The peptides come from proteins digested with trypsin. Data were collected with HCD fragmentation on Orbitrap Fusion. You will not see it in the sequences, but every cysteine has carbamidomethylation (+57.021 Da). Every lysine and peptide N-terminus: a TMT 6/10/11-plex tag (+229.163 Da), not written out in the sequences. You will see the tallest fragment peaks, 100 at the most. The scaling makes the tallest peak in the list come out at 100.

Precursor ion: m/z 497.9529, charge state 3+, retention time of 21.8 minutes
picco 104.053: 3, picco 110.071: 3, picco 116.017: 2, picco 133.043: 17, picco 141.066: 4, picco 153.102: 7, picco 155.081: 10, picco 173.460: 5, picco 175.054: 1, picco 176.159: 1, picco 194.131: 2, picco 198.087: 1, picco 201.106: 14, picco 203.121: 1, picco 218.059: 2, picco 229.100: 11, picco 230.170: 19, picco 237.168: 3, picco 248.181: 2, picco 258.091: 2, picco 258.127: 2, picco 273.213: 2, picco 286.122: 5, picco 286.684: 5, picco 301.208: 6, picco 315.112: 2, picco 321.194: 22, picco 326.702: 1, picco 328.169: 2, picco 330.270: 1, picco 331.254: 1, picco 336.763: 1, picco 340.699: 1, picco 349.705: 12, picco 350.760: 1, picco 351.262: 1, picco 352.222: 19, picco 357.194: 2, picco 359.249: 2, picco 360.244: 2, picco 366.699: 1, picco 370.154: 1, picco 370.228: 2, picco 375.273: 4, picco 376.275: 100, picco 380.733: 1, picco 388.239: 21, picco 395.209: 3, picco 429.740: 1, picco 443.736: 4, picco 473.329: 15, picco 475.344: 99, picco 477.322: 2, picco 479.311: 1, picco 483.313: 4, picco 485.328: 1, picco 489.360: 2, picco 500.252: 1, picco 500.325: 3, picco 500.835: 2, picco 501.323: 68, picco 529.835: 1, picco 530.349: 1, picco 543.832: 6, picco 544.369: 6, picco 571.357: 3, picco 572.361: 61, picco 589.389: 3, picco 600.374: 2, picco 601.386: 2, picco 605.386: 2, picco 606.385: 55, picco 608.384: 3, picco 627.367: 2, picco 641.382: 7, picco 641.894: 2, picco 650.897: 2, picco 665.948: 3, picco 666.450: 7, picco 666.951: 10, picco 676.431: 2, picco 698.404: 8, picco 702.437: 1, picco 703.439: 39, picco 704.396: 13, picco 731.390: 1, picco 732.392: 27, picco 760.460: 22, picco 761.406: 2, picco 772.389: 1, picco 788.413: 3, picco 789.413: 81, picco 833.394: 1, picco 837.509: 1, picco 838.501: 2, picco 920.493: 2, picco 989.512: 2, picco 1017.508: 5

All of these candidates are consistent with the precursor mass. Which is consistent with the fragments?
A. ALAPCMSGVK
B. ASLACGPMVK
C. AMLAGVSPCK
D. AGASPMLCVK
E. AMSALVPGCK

B; ASLACGPMVK. b and y ions that find a matching peak: 5 for A, 15 for B, 2 for C, 4 for D and 2 for E.

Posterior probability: 0.99
Assignments: 104.053 (Imm-M) | 133.043 (Imm-C(cam)) | 155.081 (GP internal) | 201.106 (PM-28 internal) | 218.059 (CG internal) | 229.100 (PM internal) | 230.170 (cleaved tag) | 273.213 (a1) | 286.122 (GPM internal) | 301.208 (b1) | 315.112 (CGP internal) | 328.169 (PMV internal) | 352.222 (y4^2+) | 359.249 (y1-17) | 360.244 (a2) | 370.228 (b2-18) | 376.275 (y1) | 380.733 (y5^2+) | 388.239 (b2) | 473.329 (a3) | 475.344 (y2) | 483.313 (b3-18) | 501.323 (b3) | 544.369 (a4) | 572.361 (b4) | 606.385 (y3) | 703.439 (y4) | 704.396 (a5) | 732.392 (b5) | 760.460 (y5) | 789.413 (b6) | 920.493 (y6) | 989.512 (a8) | 1017.508 (b8)